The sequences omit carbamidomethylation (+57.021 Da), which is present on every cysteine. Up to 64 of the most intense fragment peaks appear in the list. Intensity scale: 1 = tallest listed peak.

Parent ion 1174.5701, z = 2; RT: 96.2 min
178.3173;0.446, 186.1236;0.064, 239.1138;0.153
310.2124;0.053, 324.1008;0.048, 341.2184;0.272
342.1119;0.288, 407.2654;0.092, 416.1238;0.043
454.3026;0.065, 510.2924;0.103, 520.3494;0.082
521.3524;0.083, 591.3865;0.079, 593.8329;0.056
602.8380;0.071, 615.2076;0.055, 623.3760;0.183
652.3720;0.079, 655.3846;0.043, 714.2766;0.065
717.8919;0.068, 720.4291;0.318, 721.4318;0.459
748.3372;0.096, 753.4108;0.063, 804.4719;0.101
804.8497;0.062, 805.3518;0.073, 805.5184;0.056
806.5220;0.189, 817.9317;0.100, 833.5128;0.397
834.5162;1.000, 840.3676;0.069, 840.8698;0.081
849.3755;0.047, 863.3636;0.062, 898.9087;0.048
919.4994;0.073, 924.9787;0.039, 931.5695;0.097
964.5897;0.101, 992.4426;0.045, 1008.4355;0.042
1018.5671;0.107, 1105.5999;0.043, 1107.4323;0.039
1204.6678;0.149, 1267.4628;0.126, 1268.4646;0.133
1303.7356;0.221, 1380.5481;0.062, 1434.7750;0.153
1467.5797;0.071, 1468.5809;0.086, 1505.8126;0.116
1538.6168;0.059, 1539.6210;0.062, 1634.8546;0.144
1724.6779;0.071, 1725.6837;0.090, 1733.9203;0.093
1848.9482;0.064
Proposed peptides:
  LAGKPTHVN(deam)VSVVMAEVDGTCY (prob. 0.98)
Mods: deamidation on N9 | Precursor error: +2.9 ppm | Protein: Isoform 1 of Immunoglobulin heavy constant alpha 1 (IGHA1, P01876-1) | Residues: 332-353 | Precursor neutral mass: 2347.126 Da
Assigned peaks:
178.3173;0.446 <?>, 186.1236;0.064 <?>, 239.1138;0.153 <?>
310.2124;0.053 <?>, 324.1008;0.048 <y2-H2O>, 341.2184;0.272 <?>
342.1119;0.288 <y2>, 407.2654;0.092 <?>, 416.1238;0.043 <?>
454.3026;0.065 <?>, 510.2924;0.103 <?>, 520.3494;0.082 <?>
521.3524;0.083 <?>, 591.3865;0.079 <?>, 593.8329;0.056 <b12-H2O^2>
602.8380;0.071 <b12^2>, 615.2076;0.055 <y5>, 623.3760;0.183 <?>
652.3720;0.079 <b13^2>, 655.3846;0.043 <?>, 714.2766;0.065 <y6>
717.8919;0.068 <b14^2>, 720.4291;0.318 <?>, 721.4318;0.459 <?>
748.3372;0.096 <?>, 753.4108;0.063 <b15^2>, 804.4719;0.101 <b8>
804.8497;0.062 <?>, 805.3518;0.073 <?>, 805.5184;0.056 <?>
806.5220;0.189 <?>, 817.9317;0.100 <b16^2>, 833.5128;0.397 <?>
834.5162;1.000 <?>, 840.3676;0.069 <?>, 840.8698;0.081 <?>
849.3755;0.047 <?>, 863.3636;0.062 <?>, 898.9087;0.048 <?>
919.4994;0.073 <b9>, 924.9787;0.039 <b18^2>, 931.5695;0.097 <?>
964.5897;0.101 <?>, 992.4426;0.045 <?>, 1008.4355;0.042 <?>
1018.5671;0.107 <b10>, 1105.5999;0.043 <b11>, 1107.4323;0.039 <?>
1204.6678;0.149 <b12>, 1267.4628;0.126 <?>, 1268.4646;0.133 <?>
1303.7356;0.221 <b13>, 1380.5481;0.062 <?>, 1434.7750;0.153 <b14>
1467.5797;0.071 <?>, 1468.5809;0.086 <?>, 1505.8126;0.116 <b15>
1538.6168;0.059 <?>, 1539.6210;0.062 <?>, 1634.8546;0.144 <b16>
1724.6779;0.071 <?>, 1725.6837;0.090 <?>, 1733.9203;0.093 <b17>
1848.9482;0.064 <b18>

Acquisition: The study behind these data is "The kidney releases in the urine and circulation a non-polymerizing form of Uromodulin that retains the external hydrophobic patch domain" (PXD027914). Source species: Homo sapiens. The sample: method: Orbitrap Fusion Lumos, trypsin digest, EThcD. Peptides were produced with trypsin as the protease. Tandem mass spectra were obtained by HCD.